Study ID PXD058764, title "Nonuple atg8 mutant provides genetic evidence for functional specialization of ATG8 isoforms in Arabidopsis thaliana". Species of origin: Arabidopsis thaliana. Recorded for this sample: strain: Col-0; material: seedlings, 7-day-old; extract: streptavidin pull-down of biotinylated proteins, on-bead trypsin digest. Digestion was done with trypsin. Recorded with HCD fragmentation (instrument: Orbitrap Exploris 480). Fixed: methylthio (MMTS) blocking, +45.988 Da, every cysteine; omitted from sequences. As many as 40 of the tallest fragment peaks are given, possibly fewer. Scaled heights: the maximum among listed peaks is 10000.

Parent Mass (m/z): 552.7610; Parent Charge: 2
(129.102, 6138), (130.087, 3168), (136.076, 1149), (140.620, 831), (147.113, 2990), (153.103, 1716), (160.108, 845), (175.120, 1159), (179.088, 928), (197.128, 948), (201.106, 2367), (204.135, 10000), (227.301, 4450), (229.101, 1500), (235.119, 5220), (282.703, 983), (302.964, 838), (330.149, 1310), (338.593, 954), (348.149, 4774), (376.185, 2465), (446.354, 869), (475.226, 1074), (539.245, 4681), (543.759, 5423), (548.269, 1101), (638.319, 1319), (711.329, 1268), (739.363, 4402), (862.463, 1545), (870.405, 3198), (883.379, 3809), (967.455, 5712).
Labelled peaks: 147.113 -> y1 +K, 204.135 -> y2 +G, 376.185 -> y4 +GD, 539.245 -> y5 +Y, 638.319 -> y6 +V, 739.363 -> y7 +T, 870.405 -> y8 +M, 967.455 -> y9 +P, 235.119 -> b2 +HP, 129.102 -> y1-18, 130.087 -> y1-17, 475.226 -> y9-18^2, 348.149 -> b3-18, 548.269 -> b5-18, 711.329 -> b6-18, 883.379 -> b8-18, 543.759 -> p-18^2, 201.106 -> int. PM-28, 229.101 -> int. PM, 330.149 -> int. PMT, 136.076 -> imm Y
Top candidate: HPMTVYGDGK [0.99]
Modifications: none | Chemical formula: C48H73N13O15S | Calculated mass: 1103.5070 Da | Mass error: +0.4 ppm | Explained intensity: 82% | Bond coverage: 8 of 9 | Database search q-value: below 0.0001 | Observed mass: 1103.507 Da